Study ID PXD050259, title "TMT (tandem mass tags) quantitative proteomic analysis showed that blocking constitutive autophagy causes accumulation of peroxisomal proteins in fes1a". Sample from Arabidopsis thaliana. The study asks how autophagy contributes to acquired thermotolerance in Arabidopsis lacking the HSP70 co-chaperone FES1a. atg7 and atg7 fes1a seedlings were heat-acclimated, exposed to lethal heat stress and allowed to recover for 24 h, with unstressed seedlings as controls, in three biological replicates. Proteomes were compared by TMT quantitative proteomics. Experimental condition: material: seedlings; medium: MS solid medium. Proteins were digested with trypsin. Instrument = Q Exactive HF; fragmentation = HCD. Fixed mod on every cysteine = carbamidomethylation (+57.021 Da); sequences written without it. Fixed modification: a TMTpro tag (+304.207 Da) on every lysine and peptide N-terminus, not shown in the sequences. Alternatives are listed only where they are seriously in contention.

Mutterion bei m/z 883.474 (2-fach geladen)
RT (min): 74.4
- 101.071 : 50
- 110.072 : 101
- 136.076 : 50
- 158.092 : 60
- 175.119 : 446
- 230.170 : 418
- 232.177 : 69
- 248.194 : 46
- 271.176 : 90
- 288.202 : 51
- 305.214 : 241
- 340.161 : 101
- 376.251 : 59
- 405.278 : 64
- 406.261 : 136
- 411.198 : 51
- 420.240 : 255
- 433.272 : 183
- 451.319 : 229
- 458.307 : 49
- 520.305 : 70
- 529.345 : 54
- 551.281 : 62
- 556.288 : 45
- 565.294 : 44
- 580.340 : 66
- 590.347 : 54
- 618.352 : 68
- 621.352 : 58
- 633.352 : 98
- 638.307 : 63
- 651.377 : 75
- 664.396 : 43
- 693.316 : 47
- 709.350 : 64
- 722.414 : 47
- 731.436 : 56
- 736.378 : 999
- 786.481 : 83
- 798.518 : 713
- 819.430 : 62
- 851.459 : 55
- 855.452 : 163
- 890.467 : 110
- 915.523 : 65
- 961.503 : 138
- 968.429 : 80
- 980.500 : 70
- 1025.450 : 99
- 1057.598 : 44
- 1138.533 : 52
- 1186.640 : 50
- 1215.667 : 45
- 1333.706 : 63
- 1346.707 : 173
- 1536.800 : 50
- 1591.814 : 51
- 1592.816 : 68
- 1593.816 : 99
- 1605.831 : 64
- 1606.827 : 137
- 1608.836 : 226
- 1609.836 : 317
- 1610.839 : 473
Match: DMSASGDGIVAGLIR (prob. 0.99)
Modified residues: only the fixed ones; Elemental formula: C68[13C]7H129N19[15N]2O25S; Theoretical neutral mass: 1764.9365 Da; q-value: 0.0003
Peak annotations: y1 (175.119), y2 (288.202), y4 (458.307), y5 (529.345), y8 (798.518), y11 (1057.598), y13 (1215.667), y14 (1346.707), b1 (420.240), b2 (551.281), b3 (638.307), b4 (709.350), b7 (968.429), b8 (1025.450), b9 (1138.533), y1-NH3 (158.092), y2-NH3 (271.176), whole tag (305.214)